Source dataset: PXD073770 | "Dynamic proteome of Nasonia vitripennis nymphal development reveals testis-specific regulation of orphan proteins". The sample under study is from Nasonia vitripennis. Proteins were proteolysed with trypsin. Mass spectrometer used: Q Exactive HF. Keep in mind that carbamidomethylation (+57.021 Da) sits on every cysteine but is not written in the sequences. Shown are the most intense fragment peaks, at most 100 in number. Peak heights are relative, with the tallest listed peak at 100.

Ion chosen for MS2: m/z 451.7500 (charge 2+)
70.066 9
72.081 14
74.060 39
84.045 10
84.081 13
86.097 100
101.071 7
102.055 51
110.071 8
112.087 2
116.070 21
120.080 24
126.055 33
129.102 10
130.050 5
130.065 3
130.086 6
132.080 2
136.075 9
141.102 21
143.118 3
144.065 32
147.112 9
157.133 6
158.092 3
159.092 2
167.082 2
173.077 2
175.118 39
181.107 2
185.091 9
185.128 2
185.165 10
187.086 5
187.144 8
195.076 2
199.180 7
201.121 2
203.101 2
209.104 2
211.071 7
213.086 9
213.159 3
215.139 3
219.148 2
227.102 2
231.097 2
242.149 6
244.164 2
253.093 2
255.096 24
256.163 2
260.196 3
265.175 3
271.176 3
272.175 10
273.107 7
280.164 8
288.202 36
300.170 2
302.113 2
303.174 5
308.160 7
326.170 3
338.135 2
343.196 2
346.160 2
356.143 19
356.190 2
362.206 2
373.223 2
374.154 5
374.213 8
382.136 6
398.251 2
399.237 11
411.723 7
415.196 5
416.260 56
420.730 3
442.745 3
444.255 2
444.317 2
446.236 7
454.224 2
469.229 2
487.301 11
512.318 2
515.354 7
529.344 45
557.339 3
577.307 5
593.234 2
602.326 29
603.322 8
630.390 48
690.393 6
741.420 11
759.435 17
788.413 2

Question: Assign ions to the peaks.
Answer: 74.060 [imm. T], 84.045 [imm. E-H2O], 86.097 [imm. L/I], 101.071 [imm. Q], 102.055 [imm. E], 112.087 [imm. R-NH3], 116.070 [a1], 144.065 [b1], 158.092 [y1-NH3], 175.118 [y1], 187.144 [int. TL-CO], 203.101 [int. ET-CO], 213.086 [int. ET-H2O], 215.139 [int. TL], 231.097 [int. ET], 242.149 [int. LQ], 255.096 [b2-H2O], 265.175 [y4^2], 271.176 [y2-NH3], 273.107 [b2], 288.202 [y2], 343.196 [int. TLQ], 346.160 [a3], 356.143 [b3-H2O], 374.154 [b3], 398.251 [y3-H2O], 399.237 [y3-NH3], 416.260 [y3], 442.745 [precursor-H2O^2], 469.229 [b4-H2O], 512.318 [y4-NH3], 529.344 [y4], 630.390 [y5], 741.420 [y6-H2O], 759.435 [y6]

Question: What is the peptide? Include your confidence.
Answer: [Acetyl]-TETLQLR
P(correct): 99%
Could also be: none
Probable second peptide in the scan: LWDLAAGR (2+, m/z 451.25): 300.170 [b2], 303.174 [y3], 374.213 [y4], 415.196 [b3], 487.301 [y5], 602.326 [y6]